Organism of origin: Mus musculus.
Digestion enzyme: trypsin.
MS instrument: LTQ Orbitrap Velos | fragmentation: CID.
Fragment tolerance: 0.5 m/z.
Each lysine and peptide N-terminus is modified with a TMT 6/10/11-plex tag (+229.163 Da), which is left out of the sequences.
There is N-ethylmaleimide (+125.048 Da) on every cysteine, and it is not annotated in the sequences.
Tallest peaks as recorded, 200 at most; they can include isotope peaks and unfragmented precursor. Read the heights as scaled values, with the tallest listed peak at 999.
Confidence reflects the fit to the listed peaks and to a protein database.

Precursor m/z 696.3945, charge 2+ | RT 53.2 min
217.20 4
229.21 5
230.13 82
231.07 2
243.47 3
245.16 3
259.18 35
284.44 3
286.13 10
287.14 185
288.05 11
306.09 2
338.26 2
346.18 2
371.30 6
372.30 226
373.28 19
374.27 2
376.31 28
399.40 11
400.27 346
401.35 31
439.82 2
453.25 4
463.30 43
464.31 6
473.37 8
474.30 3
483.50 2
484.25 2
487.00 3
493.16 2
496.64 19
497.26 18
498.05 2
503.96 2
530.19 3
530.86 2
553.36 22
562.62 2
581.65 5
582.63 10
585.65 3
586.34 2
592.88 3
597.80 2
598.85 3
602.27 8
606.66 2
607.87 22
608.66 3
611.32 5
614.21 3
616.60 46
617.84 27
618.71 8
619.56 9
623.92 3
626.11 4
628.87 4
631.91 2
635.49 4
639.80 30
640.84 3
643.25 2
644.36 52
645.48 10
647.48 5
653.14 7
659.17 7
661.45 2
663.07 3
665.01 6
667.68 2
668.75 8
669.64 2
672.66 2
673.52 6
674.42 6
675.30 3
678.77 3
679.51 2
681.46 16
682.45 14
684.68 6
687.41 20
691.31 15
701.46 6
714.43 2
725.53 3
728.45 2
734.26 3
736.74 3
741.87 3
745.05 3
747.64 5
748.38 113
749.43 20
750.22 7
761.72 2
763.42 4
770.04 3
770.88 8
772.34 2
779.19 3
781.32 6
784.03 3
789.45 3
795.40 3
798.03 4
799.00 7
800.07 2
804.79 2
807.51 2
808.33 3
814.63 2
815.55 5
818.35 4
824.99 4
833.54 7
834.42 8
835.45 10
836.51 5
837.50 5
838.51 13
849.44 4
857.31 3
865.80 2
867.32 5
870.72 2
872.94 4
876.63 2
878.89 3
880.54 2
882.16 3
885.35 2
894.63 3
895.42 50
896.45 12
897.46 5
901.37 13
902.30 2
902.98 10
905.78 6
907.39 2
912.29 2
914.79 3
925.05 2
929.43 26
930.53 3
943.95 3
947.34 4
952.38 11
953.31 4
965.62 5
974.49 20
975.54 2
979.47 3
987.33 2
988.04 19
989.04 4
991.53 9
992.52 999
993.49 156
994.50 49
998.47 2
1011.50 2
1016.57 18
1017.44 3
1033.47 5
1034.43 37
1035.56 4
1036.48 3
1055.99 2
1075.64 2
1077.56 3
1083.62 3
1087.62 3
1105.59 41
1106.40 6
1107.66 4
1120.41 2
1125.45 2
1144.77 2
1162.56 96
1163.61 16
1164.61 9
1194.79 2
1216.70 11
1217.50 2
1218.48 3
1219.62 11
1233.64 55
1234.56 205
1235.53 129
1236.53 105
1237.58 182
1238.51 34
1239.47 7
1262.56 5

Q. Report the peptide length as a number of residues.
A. The peptide has 8 residues.

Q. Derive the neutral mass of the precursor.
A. 1390.774 Da, calculated as (m/z − 1.00728) × 2.

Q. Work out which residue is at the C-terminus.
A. It is lysine (K).

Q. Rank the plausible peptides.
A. GLPFGCSK
Match confidence: 0.99
Other contenders: none

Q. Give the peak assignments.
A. 259.18 a1, 287.14 b1, 372.30 a2, 376.31 y1, 400.27 b2, 401.35 b2 iso1, 463.30 y2, 464.31 y2 iso1, 553.36 y7 2+, 644.36 b4, 645.48 b4 iso1, 687.41 parent-H2O 2+, 748.38 y4, 749.43 y4 iso1, 895.42 y5, 896.45 y5 iso1, 929.43 b6, 930.53 b6 iso1, 992.52 y6, 993.49 y6 iso1, 1105.59 y7, 1106.40 y7 iso1

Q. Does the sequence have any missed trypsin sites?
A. Zero.

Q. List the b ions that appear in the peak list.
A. b1, b2, b4 and b6.

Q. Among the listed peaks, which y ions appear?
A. y1, y2, y4, y5, y6 and y7.

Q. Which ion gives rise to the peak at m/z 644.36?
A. At m/z 644.36: b4, corresponding to the first 4 residues (GLPF), charge 1+.